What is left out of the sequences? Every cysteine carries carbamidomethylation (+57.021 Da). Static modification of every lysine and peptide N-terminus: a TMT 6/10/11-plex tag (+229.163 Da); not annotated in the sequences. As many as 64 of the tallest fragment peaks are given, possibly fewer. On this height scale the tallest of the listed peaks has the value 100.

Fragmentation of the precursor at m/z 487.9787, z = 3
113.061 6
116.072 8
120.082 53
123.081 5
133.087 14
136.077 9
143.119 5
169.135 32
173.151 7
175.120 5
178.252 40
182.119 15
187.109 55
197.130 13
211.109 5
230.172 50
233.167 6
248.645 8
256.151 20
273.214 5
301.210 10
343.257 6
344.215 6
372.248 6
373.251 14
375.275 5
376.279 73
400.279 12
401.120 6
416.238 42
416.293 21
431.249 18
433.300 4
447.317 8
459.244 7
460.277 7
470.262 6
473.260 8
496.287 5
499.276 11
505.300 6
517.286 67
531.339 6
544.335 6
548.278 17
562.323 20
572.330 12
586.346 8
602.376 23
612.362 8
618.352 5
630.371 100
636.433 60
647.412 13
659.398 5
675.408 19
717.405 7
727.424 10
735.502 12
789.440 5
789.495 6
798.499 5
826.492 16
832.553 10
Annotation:
Imm-F: 120.082
int PV-CO: 169.135
int PV: 197.130
intact tag: 230.172
a1: 273.214
b1: 301.210
y1: 376.279
b2: 416.238
b3-H2O: 499.276
b3: 517.286
a4: 602.376
b4-H2O: 612.362
b4: 630.371
y3: 636.433
b5: 727.424
y4: 735.502
a6: 798.499
b6: 826.492
y5: 832.553
Peptide: ADTLPVFLK
Match confidence: 99%
PTMs: only the fixed ones | Calculated monoisotopic mass: 1460.9008 Da | Precursor mass error: +9.2 ppm | Share of listed intensity explained: 55% | Cleavages seen: 7 of 8 | Precursor neutral mass: 1460.914 Da

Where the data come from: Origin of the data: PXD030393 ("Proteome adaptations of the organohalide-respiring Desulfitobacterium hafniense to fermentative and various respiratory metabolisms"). Source species: Desulfitobacterium hafniense DCB-2. The sample: strain: DCB-2; material: cells; extract: OFF-Gel peptide fraction; fraction: 06. Digestion of the proteins employed trypsin. Recorded with HCD fragmentation (instrument: Orbitrap Fusion Lumos).